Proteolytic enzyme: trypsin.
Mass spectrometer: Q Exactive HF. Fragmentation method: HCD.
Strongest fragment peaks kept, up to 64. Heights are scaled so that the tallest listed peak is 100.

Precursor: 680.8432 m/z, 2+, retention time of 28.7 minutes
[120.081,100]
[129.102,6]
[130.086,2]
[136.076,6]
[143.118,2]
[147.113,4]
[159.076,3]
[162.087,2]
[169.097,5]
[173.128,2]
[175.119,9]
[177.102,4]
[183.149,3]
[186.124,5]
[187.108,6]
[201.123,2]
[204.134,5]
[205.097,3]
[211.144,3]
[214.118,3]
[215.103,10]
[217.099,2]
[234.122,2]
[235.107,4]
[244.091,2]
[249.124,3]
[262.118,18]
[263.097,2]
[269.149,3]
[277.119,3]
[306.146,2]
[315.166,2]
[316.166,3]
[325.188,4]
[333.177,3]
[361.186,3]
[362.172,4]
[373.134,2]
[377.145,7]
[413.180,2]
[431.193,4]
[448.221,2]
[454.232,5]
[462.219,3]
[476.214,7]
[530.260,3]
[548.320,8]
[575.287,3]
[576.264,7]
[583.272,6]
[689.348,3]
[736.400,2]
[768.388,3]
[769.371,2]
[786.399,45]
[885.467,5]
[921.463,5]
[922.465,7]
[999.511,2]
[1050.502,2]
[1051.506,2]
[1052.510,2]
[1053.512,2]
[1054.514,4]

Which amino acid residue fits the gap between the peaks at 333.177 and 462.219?
The spacing comes out at 129.042. That corresponds to glutamate (E), residue mass 129.043.

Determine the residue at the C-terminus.
Lysine, written K.

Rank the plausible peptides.
VDFNVPLNEEGK
Estimated probability: 0.99
Also possible: none found

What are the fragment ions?
imm. F 120.081
y7 786.399
internal FN 262.118
b2 215.103
b4 476.214
internal DFN 377.145
y5 576.264
a2 187.108
y1-H2O 129.102
internal PLNEE 583.272
y8 885.467
y2 204.134
y2-H2O 186.124
internal PLNE 454.232
y1 147.113
internal PLN 325.188
b3 362.172
y6 689.348
b5 575.287
internal PL 211.144
internal PL-CO 183.149
y3 333.177
y4 462.219
internal NV 214.118
b7-NH3 768.388
internal FNV 361.186
y9 999.511
y7-NH3 769.371
internal NE 244.091
y3-H2O 315.166
internal FN-CO 234.122
a4 448.221
y1-NH3 130.086
internal NEE 373.134